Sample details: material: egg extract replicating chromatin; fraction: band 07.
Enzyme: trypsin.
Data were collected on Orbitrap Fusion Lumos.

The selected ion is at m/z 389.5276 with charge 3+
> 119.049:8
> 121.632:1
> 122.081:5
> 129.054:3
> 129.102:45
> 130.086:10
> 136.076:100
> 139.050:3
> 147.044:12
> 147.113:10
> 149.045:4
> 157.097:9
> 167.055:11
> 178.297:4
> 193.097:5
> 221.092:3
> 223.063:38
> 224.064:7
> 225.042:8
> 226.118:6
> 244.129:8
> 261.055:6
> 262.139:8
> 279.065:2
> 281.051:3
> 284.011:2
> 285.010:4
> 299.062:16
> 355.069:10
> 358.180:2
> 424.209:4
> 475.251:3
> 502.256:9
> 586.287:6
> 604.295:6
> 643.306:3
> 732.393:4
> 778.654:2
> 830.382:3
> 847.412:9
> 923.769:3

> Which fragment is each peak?
147.113 y1 +K
262.139 y2 +D
475.251 y4 +NV
604.295 y5 +E
732.393 y6 +K
847.412 y7 +D
424.209 y7²⁺
502.256 y9²⁺ +GV
221.092 b2 +YG
129.102 y1-H2O
130.086 y1-NH3
244.129 y2-H2O
586.287 y5-H2O
830.382 y7-NH3
193.097 a2
157.097 GV internal
136.076 imm(Y)

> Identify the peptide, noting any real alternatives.
YGVDKENVDK
Estimated confidence: 0.99
Other contenders: n/a

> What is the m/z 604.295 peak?
m/z 604.295 = y5; the last 5 residues (ENVDK), charge 1+.

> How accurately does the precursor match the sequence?
Theoretical m/z 389.5278; mass error -0.5 ppm.